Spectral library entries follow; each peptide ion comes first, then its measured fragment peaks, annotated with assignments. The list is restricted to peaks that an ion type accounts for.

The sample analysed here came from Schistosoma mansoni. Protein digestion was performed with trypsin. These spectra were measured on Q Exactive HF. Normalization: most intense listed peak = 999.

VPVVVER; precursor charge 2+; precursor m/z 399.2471
> 70.07	751 imm. P
> 72.08	482 imm. V
> 84.04	42 imm. E-H2O
> 102.06	35 imm. E
> 112.09	16 imm. R-NH3
> 158.09	17 y1-NH3
> 169.13	496 a2
> 171.15	15 VV-CO internal
> 175.12	145 y1
> 197.13	308 b2
> 199.14	21 VV internal
> 201.12	41 VE-CO internal
> 229.12	16 VE internal
> 296.20	63 b3
> 304.16	18 y2
> 386.21	13 y3-NH3
> 403.23	234 y3
> 502.30	999 y4
> 601.37	564 y5
> 698.42	470 y6
Reliability: confident

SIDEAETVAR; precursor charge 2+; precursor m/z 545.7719
> 84.04	64 imm. E-H2O
> 86.10	426 imm. L/I
> 102.06	25 imm. E
> 173.13	992 a2
> 175.12	152 y1
> 201.12	160 b2
> 217.08	26 DE-CO internal
> 229.12	72 ID internal
> 245.08	84 DE internal
> 316.15	39 b3
> 428.26	120 y4-H2O
> 446.27	121 y4
> 575.31	190 y5
> 646.35	323 y6
> 757.38	36 y7-H2O
> 775.39	266 y7
> 890.42	999 y8
Reliability: confident

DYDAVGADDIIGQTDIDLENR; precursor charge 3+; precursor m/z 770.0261
> 175.12	65 y1
> 186.09	57 GQ internal
> 251.10	586 a2
> 266.15	52 y4++
> 279.10	223 b2
> 286.14	53 DAV internal
> 289.16	150 y2
> 343.16	271 DAVG internal
> 359.12	178 GADD internal
> 394.12	539 b3
> 418.20	59 y3
> 465.16	228 b4
> 472.20	100 DLEN internal
> 531.29	435 y4
> 564.23	111 b5
> 646.31	461 y5
> 759.40	402 y6
> 874.43	329 y7
> 975.47	396 y8
> 1142.54	106 y10-H2O
> 1143.53	179 y10-NH3
> 1160.55	999 y10
> 1255.63	76 y11-H2O
> 1273.63	388 y11
Reliability: confident